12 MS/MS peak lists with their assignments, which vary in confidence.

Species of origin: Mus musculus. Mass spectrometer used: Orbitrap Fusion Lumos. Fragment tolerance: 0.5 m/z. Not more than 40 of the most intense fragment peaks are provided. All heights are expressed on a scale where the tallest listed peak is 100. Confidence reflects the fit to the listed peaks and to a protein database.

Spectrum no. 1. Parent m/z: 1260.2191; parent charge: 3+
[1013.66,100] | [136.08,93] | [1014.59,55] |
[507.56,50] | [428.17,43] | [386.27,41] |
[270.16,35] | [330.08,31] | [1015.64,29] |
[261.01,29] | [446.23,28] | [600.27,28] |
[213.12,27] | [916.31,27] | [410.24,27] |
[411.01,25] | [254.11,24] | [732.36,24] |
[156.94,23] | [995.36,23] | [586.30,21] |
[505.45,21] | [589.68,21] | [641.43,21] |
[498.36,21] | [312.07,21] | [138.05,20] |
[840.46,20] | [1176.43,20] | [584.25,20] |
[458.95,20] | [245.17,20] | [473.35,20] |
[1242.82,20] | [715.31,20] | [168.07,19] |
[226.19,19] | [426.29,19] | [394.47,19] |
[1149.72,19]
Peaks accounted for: no ion series assigned
ID: unidentified

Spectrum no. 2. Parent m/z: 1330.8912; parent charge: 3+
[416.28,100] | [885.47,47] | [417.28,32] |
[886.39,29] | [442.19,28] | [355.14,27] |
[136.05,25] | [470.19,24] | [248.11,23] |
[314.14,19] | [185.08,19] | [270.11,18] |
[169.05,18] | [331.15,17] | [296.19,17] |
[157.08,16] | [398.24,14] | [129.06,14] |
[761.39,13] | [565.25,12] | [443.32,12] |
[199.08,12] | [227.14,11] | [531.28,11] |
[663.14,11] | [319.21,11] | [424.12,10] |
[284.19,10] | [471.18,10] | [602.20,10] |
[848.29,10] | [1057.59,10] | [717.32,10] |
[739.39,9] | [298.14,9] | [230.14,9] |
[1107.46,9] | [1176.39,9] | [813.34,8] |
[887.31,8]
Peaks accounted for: no ion series assigned
ID: unknown

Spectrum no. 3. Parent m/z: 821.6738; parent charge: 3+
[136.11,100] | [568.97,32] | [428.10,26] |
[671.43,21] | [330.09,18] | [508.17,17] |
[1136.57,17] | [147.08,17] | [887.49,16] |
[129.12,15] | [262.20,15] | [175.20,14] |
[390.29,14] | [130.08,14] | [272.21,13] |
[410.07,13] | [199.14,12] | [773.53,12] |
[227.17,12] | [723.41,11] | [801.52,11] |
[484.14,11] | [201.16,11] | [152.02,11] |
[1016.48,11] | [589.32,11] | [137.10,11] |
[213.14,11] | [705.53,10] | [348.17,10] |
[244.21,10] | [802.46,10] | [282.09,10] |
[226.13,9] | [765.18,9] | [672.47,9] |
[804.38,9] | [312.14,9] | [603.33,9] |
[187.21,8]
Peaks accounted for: no ion series assigned
ID: unidentified

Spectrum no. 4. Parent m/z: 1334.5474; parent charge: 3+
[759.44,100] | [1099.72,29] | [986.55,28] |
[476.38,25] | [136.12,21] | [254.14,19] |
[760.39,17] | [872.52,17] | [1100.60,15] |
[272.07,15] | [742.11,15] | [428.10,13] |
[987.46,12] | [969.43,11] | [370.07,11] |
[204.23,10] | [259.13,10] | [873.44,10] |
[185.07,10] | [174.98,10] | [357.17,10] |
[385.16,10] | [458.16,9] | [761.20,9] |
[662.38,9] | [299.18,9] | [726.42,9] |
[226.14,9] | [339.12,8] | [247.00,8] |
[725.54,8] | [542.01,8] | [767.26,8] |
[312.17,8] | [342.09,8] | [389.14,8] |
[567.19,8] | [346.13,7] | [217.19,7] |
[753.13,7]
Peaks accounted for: no ion series assigned
ID: no confident match

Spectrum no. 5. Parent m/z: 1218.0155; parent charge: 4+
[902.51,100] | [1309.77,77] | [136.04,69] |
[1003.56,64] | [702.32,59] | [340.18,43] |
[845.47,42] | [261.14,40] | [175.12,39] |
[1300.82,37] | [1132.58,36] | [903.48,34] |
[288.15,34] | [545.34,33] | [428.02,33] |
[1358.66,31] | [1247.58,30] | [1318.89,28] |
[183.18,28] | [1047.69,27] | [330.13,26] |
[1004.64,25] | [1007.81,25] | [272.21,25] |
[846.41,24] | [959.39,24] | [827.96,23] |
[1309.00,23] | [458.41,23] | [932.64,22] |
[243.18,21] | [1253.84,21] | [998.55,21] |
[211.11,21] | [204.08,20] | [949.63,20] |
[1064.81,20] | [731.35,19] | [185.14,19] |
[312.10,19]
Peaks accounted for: no ion series assigned
ID: not identified

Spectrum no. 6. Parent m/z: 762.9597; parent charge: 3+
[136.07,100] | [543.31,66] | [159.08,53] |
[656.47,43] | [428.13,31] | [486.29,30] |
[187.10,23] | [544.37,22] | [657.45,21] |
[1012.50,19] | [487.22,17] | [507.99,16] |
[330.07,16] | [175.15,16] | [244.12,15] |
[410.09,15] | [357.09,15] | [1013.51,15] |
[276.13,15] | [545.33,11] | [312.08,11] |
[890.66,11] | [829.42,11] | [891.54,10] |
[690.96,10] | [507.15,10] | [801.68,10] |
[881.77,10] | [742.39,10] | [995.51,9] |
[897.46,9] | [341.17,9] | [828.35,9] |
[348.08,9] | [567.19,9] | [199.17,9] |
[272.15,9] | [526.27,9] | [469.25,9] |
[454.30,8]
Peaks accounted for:
- 175.15: y1 +R
- 276.13: y2 +T
- 486.29: y4 +PL
- 543.31: y5 +G
- 272.15: y5++
- 656.47: y6 +L
- 828.35: y8 +GD
- 995.51: y9 +S(ph)
- 187.10: b2 +SV
- 469.25: y4-NH3
- 526.27: y5-NH3
- 897.46: y9-H3PO4
- 1012.50: y10-H3PO4
- 357.09: b4-H3PO4
- 454.30: b5-H3PO4
- 159.08: a2
- 544.37: y5 isotope
- 657.45: y6 isotope
- 1013.51: y10-H3PO4 isotope
ID: SVST(ph)PS(ph)DAGSQDS(ph)GDLGPLTR, probability 35%; else SVST(ph)PSDAGS(ph)QDS(ph)GDLGPLTR, probability 25%; else SVS(ph)TPS(ph)DAGSQDS(ph)GDLGPLTR, probability 15%; else SVS(ph)TPSDAGS(ph)QDS(ph)GDLGPLTR, probability 10%

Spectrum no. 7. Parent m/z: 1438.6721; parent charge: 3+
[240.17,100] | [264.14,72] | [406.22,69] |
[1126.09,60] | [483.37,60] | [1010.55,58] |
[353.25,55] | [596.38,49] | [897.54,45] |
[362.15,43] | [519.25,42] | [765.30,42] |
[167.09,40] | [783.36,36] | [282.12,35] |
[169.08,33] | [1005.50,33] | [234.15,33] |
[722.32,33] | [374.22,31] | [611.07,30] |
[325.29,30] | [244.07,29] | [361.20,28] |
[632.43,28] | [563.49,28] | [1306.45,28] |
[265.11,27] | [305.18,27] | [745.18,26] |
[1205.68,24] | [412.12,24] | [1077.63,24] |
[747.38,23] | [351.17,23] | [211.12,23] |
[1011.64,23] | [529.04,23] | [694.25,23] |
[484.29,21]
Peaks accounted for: no ion series assigned
ID: unassigned

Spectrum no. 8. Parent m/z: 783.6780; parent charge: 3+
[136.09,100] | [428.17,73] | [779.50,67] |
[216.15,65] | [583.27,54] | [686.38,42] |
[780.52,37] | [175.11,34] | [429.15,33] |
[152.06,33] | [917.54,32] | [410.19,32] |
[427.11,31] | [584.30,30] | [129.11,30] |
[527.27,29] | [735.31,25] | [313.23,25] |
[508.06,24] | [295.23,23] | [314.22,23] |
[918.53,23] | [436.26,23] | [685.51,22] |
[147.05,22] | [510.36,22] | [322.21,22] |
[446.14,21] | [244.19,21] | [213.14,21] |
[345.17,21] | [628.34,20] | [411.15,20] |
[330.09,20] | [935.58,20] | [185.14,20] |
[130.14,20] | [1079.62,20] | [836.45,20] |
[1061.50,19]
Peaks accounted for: no ion series assigned
ID: no peptide assigned

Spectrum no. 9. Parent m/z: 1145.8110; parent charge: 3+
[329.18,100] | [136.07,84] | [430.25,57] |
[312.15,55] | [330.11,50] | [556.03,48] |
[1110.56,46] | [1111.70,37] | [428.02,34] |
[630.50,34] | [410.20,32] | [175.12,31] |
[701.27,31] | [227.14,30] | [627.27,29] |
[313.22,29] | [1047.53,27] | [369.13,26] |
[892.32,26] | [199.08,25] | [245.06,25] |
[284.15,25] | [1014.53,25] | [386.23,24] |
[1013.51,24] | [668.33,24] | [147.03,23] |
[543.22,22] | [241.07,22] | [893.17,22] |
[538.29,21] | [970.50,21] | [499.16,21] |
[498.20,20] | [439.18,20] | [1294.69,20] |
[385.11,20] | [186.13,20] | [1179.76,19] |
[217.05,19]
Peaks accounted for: no ion series assigned
ID: unknown

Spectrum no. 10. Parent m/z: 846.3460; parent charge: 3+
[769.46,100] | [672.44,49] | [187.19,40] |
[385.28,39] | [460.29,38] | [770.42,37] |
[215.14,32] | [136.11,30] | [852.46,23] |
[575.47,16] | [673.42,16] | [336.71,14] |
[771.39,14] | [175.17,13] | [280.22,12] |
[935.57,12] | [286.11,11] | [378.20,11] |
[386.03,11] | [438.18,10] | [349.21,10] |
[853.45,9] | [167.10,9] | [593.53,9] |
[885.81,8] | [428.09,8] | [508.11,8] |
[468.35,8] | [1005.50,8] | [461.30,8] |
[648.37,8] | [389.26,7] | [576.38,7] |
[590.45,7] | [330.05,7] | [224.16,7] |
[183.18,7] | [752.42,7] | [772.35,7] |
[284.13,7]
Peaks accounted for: no ion series assigned
ID: not identified

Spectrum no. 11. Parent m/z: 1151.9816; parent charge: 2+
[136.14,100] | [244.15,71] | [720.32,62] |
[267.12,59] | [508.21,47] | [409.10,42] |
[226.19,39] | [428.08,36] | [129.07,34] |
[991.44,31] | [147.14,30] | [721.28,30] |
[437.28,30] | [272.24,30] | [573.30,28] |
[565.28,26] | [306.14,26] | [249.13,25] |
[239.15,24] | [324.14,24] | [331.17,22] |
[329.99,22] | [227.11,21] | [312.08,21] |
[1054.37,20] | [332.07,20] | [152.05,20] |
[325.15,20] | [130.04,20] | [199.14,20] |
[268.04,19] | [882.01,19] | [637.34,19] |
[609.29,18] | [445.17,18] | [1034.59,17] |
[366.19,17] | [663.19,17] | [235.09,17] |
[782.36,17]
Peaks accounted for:
- 147.14: y1 +K
- 244.15: y2 +P
- 331.17: y3 +S
- 565.28: y5 +SF
- 991.44: y9
- 267.12: b2 +HE
- 324.14: b3 +G
- 437.28: b4 +L
- 508.21: b5 +A
- 637.34: b6 +E
- 573.30: b10++
- 129.07: y1-H2O
- 226.19: y2-H2O
- 1034.59: y19-H3PO4++
- 249.13: b2-H2O
- 306.14: b3-H2O
- 720.32: b7-H3PO4
- 239.15: a2
- 609.29: a6
- 721.28: b7-H3PO4 isotope
ID: HEGLAET(ph)PETS(ph)PESLSFSPK, probability 65%; else HEGLAET(ph)PET(ph)SPESLSFSPK, probability 10%; else HEGLAET(ph)PETSPES(ph)LSFSPK, probability 10%

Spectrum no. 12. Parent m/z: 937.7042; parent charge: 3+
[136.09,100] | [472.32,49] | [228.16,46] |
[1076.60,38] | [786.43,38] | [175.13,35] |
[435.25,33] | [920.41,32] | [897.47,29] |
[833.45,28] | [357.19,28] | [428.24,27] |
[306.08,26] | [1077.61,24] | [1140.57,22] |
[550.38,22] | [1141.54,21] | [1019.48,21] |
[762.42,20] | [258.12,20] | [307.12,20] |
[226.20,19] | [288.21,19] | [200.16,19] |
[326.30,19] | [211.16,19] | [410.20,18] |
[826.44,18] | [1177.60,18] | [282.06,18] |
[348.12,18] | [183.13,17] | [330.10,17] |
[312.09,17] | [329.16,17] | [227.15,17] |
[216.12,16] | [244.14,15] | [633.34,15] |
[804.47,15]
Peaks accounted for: no ion series assigned
ID: not identified